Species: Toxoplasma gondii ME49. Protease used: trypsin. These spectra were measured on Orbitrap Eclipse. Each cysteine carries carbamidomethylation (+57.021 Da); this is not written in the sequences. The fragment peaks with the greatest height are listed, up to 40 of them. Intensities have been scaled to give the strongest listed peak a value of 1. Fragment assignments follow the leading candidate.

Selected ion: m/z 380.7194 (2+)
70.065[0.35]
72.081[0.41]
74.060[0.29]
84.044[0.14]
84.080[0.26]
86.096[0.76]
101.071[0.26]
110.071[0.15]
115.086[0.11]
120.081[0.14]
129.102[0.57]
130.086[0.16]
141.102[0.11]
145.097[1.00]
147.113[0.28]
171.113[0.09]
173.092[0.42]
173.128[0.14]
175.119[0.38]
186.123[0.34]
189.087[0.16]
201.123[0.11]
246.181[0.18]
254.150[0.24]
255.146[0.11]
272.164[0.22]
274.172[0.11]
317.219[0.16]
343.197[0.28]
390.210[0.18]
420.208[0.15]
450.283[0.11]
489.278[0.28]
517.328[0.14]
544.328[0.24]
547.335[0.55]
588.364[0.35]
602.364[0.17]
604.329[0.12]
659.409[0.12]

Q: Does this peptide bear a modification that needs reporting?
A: No, none to report.

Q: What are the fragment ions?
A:
* 175.119 = y1+ +R
* 390.210 = y3+ +QS
* 489.278 = y4+ +V
* 602.364 = y5+ +L
* 272.164 = b3+ +ASL
* 254.150 = b3-H2O+
* 72.081 = immonium V
* 84.044 = immonium Q-NH3
* 86.096 = immonium L/I
* 101.071 = immonium Q

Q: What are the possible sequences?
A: ASLVQSR (highly likely, 90%)

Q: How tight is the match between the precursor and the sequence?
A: Referenced to the computed m/z of 380.7192, the error is +0.5 ppm.

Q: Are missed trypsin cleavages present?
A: Missed sites: 0.

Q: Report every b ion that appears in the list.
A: b3.